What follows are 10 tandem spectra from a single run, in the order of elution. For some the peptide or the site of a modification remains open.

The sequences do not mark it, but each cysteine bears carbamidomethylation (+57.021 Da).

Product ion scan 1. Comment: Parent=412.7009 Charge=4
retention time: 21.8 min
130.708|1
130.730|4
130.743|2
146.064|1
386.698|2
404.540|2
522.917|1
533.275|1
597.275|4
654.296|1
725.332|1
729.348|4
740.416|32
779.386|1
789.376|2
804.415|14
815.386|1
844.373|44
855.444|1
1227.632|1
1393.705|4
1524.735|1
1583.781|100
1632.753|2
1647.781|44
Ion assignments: y7 (804.415), b5 (729.348), b6 (844.373), y7-64 (740.416), y8-64 (855.444), a1 (146.064), p (1647.781)
Interpretation: (+42.01)-MQRRDDPAARM(+15.99)SR (possible)

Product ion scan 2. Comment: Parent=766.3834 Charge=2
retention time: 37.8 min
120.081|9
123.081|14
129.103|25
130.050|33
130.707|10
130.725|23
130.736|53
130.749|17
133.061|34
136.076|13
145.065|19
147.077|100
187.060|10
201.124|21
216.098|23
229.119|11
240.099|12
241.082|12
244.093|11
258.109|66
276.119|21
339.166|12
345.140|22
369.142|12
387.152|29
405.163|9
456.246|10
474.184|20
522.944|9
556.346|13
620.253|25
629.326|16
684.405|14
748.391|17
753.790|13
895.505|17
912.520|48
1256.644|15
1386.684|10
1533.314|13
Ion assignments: y1 (147.077), y2 (276.119), y3 (405.163), y5 (620.253), b2 (229.119), b6 (629.326), b9 (912.520), b12 (1256.644), y1-17 (130.050), y2-18 (258.109), y3-18 (387.152), b3-18 (339.166), a2 (201.124), internal SQ (216.098), internal SQE (345.140), internal SQEE (474.184)
Interpretation: EVQKGSLGISQEEQ (probable)

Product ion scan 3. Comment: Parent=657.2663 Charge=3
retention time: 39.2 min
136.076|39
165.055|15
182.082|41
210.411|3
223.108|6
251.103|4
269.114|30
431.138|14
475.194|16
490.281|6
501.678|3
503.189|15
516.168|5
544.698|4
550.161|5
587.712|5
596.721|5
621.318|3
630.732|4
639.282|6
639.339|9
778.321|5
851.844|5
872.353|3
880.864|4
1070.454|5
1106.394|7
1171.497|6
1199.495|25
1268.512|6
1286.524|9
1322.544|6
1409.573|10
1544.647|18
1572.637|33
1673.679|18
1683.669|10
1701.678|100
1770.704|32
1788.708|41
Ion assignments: y1 (182.082), y2 (269.114), b2 (251.103), b4 (503.189), b12 (1322.544), b13 (1409.573), b14 (1572.637), b15 (1701.678), b16 (1788.708), b15-18 (1683.669), b16-18 (1770.704), a2 (223.108), a4 (475.194), a14 (1544.647), a15 (1673.679), imm(Y) (136.076)
Interpretation: YSDHPSGGSYRDSYESY (probable)

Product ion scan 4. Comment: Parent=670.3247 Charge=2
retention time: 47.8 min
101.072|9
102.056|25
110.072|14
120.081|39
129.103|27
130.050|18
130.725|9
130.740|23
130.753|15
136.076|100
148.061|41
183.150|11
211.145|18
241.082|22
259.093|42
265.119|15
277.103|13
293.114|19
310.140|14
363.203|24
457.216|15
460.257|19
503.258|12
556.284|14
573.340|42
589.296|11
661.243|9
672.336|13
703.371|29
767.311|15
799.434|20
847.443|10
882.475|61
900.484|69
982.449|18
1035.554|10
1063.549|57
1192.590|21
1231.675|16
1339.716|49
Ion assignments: y1 (148.061), y2 (277.103), y6 (767.311), b2 (211.145), b6 (573.340), b8 (799.434), b9 (900.484), b10 (1063.549), b11 (1192.590), y1-18 (130.050), y2-18 (259.093), b9-18 (882.475), a2 (183.150), a10 (1035.554), internal TY (265.119), internal YE (293.114), internal PPPA (363.203), internal PPPPA (460.257), internal PPPAPE (589.296), imm(E) (102.056), imm(Y) (136.076)
Interpretation: LPPPPAPETYEE (confident)

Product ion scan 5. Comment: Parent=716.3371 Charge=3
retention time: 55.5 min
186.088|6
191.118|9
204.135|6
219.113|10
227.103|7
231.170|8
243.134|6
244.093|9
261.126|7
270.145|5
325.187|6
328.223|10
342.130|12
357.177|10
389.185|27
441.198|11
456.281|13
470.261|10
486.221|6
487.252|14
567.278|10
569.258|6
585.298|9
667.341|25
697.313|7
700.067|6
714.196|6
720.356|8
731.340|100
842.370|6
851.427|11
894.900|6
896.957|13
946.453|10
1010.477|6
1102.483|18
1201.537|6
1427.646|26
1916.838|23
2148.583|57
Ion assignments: y2 (204.135), y5 (487.252), y7 (731.340), y10 (1102.483), y13 (1427.646), b2 (219.113), b7 (720.356), b9 (946.453), y7-64 (667.341), y8-17 (842.370), a2 (191.118), internal DPE (342.130), internal VDPE (441.198), internal PEVDQ (569.258), internal PEVDQQ (697.313)
Interpretation: FASSLVDPEVDQQPM(+15.99)GPEGK (probable)

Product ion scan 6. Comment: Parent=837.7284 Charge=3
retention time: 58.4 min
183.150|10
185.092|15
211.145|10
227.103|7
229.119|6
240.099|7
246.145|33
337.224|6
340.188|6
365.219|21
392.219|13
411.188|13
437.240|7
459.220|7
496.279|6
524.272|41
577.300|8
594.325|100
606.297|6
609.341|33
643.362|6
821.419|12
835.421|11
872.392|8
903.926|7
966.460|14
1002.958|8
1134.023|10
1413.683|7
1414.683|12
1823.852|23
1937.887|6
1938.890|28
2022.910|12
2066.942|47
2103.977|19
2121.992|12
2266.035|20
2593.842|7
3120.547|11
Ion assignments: y2 (246.145), b2 (185.092), b4 (411.188), b5 (524.272), b8 (835.421), b9 (966.460), b18 (1823.852), b19 (1937.887), b20 (2066.942), b22 (2266.035), y2-17 (229.119), a5 (496.279), internal PEL (340.188), internal PPEL (437.240)
Interpretation: SPPELPDVMKPQDSGSSANEQAVQ (probable)

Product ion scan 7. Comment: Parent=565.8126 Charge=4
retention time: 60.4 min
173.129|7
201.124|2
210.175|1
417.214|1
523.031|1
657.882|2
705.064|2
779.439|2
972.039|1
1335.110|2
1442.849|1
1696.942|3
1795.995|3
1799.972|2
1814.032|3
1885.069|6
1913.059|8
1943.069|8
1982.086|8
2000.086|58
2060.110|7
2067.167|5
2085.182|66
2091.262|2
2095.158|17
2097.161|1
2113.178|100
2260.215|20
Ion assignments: y17 (2060.110), b2 (201.124), b11^2+ (657.882), b12 (1442.849), b13^2+ (779.439), b15 (1814.032), b16 (1943.069), b16^2+ (972.039), b17 (2000.086), b18 (2113.178), b18^3+ (705.064), y15-18 (1799.972), b17-18 (1982.086), b18-18 (2095.158), a2 (173.129), a18 (2085.182)
Interpretation: SLLEERFRVAIKDKQEGIE (probable)

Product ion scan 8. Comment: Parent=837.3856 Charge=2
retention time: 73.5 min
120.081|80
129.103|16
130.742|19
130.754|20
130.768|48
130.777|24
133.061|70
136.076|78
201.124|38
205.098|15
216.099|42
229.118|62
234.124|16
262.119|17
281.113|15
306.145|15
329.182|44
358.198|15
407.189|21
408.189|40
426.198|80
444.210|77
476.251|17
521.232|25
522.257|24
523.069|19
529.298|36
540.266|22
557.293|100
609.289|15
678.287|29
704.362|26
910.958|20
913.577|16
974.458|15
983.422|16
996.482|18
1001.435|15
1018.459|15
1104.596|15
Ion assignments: y1 (133.061), y4 (408.189), y10 (996.482), b2 (262.119), b6 (678.287), b10 (1018.459), b10-17 (1001.435), a2 (234.124), internal TFG (306.145), imm(F) (120.081)
Interpretation: NFTNNSPSGVFTFGAN (probable)

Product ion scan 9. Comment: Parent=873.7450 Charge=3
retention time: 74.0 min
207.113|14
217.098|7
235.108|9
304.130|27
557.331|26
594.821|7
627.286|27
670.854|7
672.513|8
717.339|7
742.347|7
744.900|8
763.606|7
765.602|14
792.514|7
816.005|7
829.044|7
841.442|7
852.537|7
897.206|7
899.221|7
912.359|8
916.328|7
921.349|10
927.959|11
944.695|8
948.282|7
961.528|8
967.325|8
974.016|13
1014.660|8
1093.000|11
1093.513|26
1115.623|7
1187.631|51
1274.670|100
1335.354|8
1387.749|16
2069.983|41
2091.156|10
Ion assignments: y5 (557.331), y8 (961.528), y10 (1187.631), y11 (1274.670), y12 (1387.749), y14^2+ (841.442), y18 (2069.983), y19^2+ (1093.000), b2 (235.108), b2-18 (217.098), b3-18 (304.130), a2 (207.113)
Interpretation: FSSLDTDGDMYISPEEFKPIAEK (probable)

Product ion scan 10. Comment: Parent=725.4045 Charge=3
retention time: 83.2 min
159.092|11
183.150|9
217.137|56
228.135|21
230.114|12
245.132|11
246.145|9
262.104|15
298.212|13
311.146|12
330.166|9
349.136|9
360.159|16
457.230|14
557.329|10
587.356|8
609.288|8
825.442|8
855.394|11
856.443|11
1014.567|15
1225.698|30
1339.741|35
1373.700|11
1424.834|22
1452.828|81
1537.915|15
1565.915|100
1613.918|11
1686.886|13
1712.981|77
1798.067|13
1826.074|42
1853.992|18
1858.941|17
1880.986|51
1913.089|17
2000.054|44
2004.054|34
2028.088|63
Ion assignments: y2 (262.104), y3 (349.136), y5 (609.288), b11 (1225.698), b12 (1339.741), b13 (1452.828), b14 (1565.915), b15 (1712.981), b16 (1826.074), b17 (1913.089), b18^2+ (1014.567), a13 (1424.834), a14 (1537.915), a16 (1798.067), internal NI (228.135), internal IIA (298.212)
Interpretation: VRRQATTIIADNIIFLSDQ (probable)

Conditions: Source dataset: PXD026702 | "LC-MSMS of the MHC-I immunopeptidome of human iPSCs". organism=Homo sapiens. Which protease was used? None; the peptides were measured undigested. Measured on Q Exactive HF.